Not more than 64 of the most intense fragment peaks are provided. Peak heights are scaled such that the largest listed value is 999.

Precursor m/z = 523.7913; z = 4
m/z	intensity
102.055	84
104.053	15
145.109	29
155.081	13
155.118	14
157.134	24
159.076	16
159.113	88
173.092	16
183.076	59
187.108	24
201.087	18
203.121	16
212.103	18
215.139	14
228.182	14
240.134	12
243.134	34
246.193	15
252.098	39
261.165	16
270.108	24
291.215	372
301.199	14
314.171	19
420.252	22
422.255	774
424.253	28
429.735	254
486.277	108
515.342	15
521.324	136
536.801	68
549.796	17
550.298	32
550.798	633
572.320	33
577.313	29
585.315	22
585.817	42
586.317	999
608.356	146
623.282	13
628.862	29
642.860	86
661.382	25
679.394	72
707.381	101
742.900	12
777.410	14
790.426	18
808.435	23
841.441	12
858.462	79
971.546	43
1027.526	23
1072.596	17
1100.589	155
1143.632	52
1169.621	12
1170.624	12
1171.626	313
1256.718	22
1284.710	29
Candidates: {"(itraq4)-TIRPMDIEAIEASVMK(itraq4)": "confident"}
Modified residues: an iTRAQ 4-plex tag on the N-terminus and an iTRAQ 4-plex tag on K16; Molecular formula: C85[13C]6H158N22[15N]2O27S2; Share of listed intensity explained: 90%; Cleavages seen: 11 of 15; Protein: Pyruvate dehydrogenase E1 component subunit beta, mitochondrial (Pdhb, Q9D051)
Marked peaks:
291.215  y1
422.255  y2
521.324  y3
261.165  y3++
608.356  y4
679.394  y5
808.435  y6
515.342  b3
858.462  b6
429.735  b6++
971.546  b7
486.277  b7++
1100.589  b8
550.798  b8++
1171.626  b9
586.317  b9++
1284.710  b10
642.860  b10++
707.381  b11++
742.900  b12++
203.121  y2-NH3++
661.382  y5-H2O
790.426  y6-H2O
841.441  b6-NH3
577.313  b9-H2O++
777.410  b13-H2O++
1072.596  a8
1143.632  a9
1256.718  a10
159.076  internal AS
159.113  internal SV-CO
173.092  internal EA-CO
183.076  internal EA-H2O
187.108  internal SV
201.087  internal EA
215.139  internal IE-CO
243.134  internal IE
314.171  internal IEA
102.055  imm. E
104.053  imm. M
145.109  cleaved tag

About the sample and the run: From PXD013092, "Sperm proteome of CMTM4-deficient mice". Sample: Mus musculus. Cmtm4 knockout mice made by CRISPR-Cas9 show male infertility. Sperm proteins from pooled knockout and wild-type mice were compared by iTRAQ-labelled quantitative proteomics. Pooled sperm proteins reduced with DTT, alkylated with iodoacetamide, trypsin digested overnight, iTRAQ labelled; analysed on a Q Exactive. Conditions of this sample: material: sperm; itraq mix: Cmtm4 knockout and wild type. Proteins were proteolysed with trypsin. Acquisition instrument: Q Exactive.